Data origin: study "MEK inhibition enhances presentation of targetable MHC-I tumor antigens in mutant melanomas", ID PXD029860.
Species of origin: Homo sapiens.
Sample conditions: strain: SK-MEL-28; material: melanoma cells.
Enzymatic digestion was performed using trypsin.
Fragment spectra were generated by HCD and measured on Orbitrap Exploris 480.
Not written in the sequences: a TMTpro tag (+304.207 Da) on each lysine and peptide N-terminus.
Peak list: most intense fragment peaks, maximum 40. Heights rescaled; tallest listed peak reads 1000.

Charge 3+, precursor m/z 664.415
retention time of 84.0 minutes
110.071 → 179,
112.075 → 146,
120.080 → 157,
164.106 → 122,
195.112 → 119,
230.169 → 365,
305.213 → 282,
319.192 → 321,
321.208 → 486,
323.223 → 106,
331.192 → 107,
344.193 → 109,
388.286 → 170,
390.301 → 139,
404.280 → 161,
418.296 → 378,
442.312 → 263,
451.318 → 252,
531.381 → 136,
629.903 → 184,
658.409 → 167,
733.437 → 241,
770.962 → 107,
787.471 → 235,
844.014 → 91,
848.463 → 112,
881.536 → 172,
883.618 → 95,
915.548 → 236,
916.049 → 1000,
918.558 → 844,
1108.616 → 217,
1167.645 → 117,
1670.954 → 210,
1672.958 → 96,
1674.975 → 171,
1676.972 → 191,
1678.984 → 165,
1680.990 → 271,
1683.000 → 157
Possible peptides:
#1 IISDIFDKK, 98%
Chemical formula: C74[13C]21H158N14[15N]6O24 | Monoisotopic mass: 1990.2284 Da | Intensity explained: 31% | Bond coverage: 5 of 8 | Protein match: Interferon-induced, double-stranded RNA-activated protein kinase (EIF2AK2, P19525) | Residues: 502-510 | Taxon: Homo sapiens | Peptide ends: one end was not made by the enzyme
Matched peaks: [(120.08, "immonium F"), (305.21, "whole tag"), (390.30, "a1"), (418.30, "b1"), (442.31, "y2++"), (451.32, "y1"), (531.38, "b2"), (629.90, "y5++"), (658.41, "parent-H2O+++"), (733.44, "b4"), (770.96, "b8++"), (787.47, "y8++"), (883.62, "y2"), (1108.62, "b7")]